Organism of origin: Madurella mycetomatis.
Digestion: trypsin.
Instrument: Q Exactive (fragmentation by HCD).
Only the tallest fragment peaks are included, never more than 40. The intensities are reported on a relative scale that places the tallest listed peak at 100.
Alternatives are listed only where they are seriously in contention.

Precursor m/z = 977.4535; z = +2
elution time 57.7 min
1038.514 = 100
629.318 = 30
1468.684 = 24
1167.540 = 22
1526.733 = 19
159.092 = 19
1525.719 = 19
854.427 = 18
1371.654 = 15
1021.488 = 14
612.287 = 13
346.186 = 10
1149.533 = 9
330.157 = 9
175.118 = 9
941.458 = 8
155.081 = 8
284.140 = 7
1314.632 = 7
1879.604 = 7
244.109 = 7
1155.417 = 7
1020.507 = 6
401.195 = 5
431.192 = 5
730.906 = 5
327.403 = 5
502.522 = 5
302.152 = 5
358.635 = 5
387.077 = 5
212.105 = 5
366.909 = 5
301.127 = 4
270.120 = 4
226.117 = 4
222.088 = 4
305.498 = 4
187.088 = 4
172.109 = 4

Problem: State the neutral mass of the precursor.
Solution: Applying (m/z − 1.00728) × 2 yields 1952.892 Da.

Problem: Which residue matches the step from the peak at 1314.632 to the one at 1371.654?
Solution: Subtraction gives 57.022, which matches the residue mass of glycine (G) (57.021).

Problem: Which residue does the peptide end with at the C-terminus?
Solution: R, that is, arginine.

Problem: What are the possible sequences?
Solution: GGGWAGPGFEPSPQPWGNR
Confidence: 0.99

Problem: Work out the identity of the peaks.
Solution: 155.081 = int(GP) | 159.092 = imm W | 175.118 = y(1) | 212.105 = int(GPG) | 226.117 = int(PQ) | 244.109 = int(GW) | 284.140 = int(PW) | 301.127 = int(GGW) | 302.152 = int(PGF) | 346.186 = y(3) | 431.192 = int(PGFE) | 612.287 = y(5)-NH3 | 629.318 = y(5) | 854.427 = y(7) | 941.458 = y(8) | 1020.507 = y(9)-H2O | 1021.488 = y(9)-NH3 | 1038.514 = y(9) | 1149.533 = y(10)-H2O | 1167.540 = y(10) | 1314.632 = y(11) | 1371.654 = y(12) | 1468.684 = y(13) | 1525.719 = y(14) | 1526.733 = y(14)+i

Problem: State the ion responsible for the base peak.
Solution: Assignment for m/z 1038.514: y(9), i.e. the last 9 residues (PSPQPWGNR), charge 1+.